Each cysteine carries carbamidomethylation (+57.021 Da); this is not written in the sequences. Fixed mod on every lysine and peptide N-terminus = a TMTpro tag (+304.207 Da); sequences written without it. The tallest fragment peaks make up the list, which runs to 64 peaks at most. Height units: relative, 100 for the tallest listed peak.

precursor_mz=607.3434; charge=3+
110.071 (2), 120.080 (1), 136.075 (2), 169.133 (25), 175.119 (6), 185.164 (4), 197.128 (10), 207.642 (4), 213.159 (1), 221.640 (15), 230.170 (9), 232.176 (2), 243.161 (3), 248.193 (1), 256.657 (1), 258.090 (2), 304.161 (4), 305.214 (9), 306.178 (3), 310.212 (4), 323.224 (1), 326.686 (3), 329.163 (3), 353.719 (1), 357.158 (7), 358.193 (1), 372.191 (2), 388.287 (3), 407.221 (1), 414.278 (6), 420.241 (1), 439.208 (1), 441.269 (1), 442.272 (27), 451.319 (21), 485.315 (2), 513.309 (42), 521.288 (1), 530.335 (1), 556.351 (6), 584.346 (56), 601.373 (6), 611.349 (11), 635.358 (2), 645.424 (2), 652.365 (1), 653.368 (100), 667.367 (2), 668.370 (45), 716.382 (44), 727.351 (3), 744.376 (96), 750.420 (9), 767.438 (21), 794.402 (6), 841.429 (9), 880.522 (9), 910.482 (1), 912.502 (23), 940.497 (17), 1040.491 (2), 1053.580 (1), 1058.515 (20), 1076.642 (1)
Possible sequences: {"HAACPVLVGCK": "99%"}
Theoretical neutral mass: 1819.0094 Da; Mass error: -0.6 ppm; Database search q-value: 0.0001; Source protein: Prolyl 4-hydroxylase subunit alpha-2 (P4ha2, Q60716); Location: 503-513; Precursor neutral mass: 1819.008 Da; Residues whose order the peaks leave open: none
Assigned peaks: 744.376: b4 | 584.346: b3 | 668.370: y3 | 716.382: a4 | 513.309: b2 | 442.272: b1 | 169.133: int(PV-CO) | 912.502: a6 | 451.319: y1 | 767.438: y4 | 940.497: b6 | 221.640: b1++ | 611.349: y2 | 197.128: int(PV) | 880.522: y5 | 305.214: cleaved tag | 841.429: b5 | 357.158: int(CPV) | 556.351: a3 | 414.278: a1 | 310.212: int(PVL) | 185.164: int(VL-CO) | 306.178: y2++ | 485.315: a2 | 110.071: immonium H | 258.090: int(CP) | 213.159: int(VL) | 1053.580: b7 | 1076.642: y7

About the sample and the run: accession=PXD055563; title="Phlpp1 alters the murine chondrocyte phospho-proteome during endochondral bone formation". The origin of the sample is Mus musculus. Sample conditions: material: chondrocytes; extract: total protein (unenriched); fraction: 12. The protease used was trypsin. Source instrument: Orbitrap Fusion Lumos.